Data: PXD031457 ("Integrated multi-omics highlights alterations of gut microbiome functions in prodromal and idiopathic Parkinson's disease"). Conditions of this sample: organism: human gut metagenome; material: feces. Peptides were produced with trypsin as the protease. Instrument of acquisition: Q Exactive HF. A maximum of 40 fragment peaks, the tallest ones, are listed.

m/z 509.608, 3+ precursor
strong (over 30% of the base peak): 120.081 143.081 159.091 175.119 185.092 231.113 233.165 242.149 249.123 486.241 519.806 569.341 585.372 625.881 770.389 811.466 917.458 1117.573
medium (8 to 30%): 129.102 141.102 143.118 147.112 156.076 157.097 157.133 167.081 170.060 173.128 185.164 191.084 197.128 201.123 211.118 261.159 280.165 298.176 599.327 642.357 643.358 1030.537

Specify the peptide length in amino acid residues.
Its length is 15 residues.

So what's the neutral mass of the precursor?
M = (m/z − 1.00728) × 3 = 1525.802 Da.

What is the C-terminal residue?
The residue is arginine (R).

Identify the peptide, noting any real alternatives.
GAIAPSIFGNISSHR, probability 0.99

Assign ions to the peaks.
175.119,y1
486.241,y4
599.327,y5
770.389,y7
917.458,y8
1030.537,y9
1117.573,y10
242.149,b3
280.165,int. PSI-H2O
298.176,int. PSI
120.081,imm F

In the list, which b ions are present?
b3.

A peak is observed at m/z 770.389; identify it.
It is y7 at m/z 770.389: the last 7 residues (GNISSHR), charge 1+.

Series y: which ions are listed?
y1, y4, y5, y7, y8, y9 and y10.